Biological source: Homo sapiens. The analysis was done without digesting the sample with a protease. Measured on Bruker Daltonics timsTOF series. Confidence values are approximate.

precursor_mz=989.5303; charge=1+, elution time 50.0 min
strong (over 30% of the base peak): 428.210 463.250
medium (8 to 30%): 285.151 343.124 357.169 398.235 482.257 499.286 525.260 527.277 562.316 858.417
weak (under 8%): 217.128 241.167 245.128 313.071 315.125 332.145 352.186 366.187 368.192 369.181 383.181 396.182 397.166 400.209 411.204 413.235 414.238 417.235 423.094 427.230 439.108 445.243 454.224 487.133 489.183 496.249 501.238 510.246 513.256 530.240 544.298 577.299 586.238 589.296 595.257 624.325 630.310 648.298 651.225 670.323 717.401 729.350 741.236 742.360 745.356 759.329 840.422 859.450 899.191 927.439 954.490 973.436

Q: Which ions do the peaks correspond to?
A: [(463.250, "y4+"), (428.210, "b4+"), (499.286, "a5+"), (527.277, "b5+"), (357.169, "b3+"), (562.316, "y5+"), (285.151, "int NAV"), (858.417, "b8+"), (400.209, "a4+"), (245.128, "int PF"), (510.246, "b5-NH3+"), (624.325, "b6+"), (445.243, "y4-H2O+"), (315.125, "int ENA"), (217.128, "int PF-CO"), (544.298, "y5-H2O+"), (840.422, "b8-H2O+")]

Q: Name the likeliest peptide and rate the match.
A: LENAVPFSL - 99%

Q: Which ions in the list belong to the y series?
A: y4 and y5.